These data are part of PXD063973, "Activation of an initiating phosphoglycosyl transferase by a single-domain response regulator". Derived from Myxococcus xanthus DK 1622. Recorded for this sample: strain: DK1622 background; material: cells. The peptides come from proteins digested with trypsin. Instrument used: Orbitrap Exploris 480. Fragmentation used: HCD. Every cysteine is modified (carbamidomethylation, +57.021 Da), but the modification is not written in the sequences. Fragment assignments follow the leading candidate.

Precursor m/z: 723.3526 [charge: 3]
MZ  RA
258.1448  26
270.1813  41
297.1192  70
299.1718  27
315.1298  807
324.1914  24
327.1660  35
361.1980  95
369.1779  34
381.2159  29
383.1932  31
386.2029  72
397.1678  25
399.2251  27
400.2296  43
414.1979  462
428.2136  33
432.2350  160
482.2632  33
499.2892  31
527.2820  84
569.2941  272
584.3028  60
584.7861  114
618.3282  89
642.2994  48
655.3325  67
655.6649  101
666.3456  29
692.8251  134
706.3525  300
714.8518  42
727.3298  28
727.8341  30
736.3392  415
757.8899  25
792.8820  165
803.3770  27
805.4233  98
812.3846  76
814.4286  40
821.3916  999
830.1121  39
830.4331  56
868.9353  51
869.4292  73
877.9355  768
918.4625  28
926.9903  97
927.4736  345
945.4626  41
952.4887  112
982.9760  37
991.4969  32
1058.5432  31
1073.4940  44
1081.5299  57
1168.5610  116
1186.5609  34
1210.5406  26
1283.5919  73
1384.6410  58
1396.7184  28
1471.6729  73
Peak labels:
361.1980  y2 +WR
432.2350  y3 +A
569.2941  y4 +H
706.3525  y5 +H
805.4233  y6 +V
952.4887  y7 +F
1081.5299  y8 +E
1168.5610  y9 +S
584.7861  y9++
1283.5919  y10 +D
642.2994  y10++
1384.6410  y11 +T
692.8251  y11++
1471.6729  y12 +S
736.3392  y12++
792.8820  y13++ +L
821.3916  y14++ +G
877.9355  y15++ +L
927.4736  y16++ +V
991.4969  y17++ +Q
315.1298  b3 +DAQ
414.1979  b4 +V
527.2820  b5 +L
584.3028  b6 +G
727.3298  y12-H2O++
812.3846  y14-H2O++
868.9353  y15-H2O++
918.4625  y16-H2O++
982.9760  y17-NH3++
297.1192  b3-H2O
397.1678  b4-NH3
386.2029  a4
499.2892  a5
258.1448  int(GLS)
270.1813  int(VLG)
299.1718  int(AQV)
727.8341  y12-H2O++ M+1
869.4292  y15-H2O++ M+1
Putative peptide: DAQVLGLSTDSEFVHHAWR
Confidence in the match: very high
Modifications: none
Formula: C96H142N28O30
Calculated mass: 2167.0447 Da
Error: -4.0 ppm
Explained intensity: 85%
Cleavages seen: 16 of 18
Order taken from the database: D1-A2, W18-R19